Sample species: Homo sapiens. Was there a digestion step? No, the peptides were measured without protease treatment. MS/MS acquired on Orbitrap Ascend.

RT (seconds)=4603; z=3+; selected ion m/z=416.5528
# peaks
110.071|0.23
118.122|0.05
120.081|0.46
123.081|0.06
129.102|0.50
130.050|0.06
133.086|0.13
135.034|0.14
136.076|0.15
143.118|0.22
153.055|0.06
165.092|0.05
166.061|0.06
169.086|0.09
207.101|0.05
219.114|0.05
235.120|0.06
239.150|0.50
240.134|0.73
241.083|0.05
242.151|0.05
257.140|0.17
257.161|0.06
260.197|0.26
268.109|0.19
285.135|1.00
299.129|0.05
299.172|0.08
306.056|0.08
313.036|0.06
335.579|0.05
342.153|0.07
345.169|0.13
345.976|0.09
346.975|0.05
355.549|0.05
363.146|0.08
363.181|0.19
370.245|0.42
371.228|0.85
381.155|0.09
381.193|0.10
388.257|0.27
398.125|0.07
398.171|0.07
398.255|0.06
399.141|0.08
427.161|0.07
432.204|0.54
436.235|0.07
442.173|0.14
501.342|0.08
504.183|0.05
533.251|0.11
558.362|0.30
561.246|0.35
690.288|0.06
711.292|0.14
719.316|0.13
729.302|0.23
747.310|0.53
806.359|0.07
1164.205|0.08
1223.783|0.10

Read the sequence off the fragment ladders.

For the precursor at m/z 416.5528 in charge state 3+, the neutral mass is 1246.637 Da.

In the y series, reading runs from the C-terminus and begins at water plus a proton (19.018):
y2 260.197: +241.179 = possibly K + L/I
y3 388.257: +128.060 = Q
y4 501.342: +113.085 = L/I
y5 558.362: +57.020 = G
Beyond the last y ion, up to the whole peptide (MH+): 689.28 = a gap that this step does not resolve

Reading the b ions from the N-terminus, with a proton (1.007) as the start:
b2 285.135: +284.128 = possibly F + H
b3 432.204: +147.069 = F
b4 561.246: +129.042 = E
b5 690.288: +129.042 = E
b6 747.310: +57.022 = G

The steps fix <gap 284.128>FEEGLQ<gap 241.179>, where a mass stands for residues that they leave open. Any L could be I.

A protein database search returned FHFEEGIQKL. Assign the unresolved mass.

- FH: calculated 284.127, observed 284.128
- KL: calculated 241.179, observed 241.179
Peptide mass: 1246.635 Da (calculated).

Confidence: 99%
Fragment annotation:
110.07: imm. H
120.08: imm. F
242.15: internal-IQ
257.14: a2+
257.16: internal-QK
260.20: y2+
285.14: b2+
299.17: internal-GIQ
370.25: y3-H2O+
371.23: y3-NH3+
388.26: y3+
432.20: b3+
501.34: y4+
533.25: a4+
558.36: y5+
561.25: b4+
690.29: b5+
719.32: a6+
729.30: b6-H2O+
747.31: b6+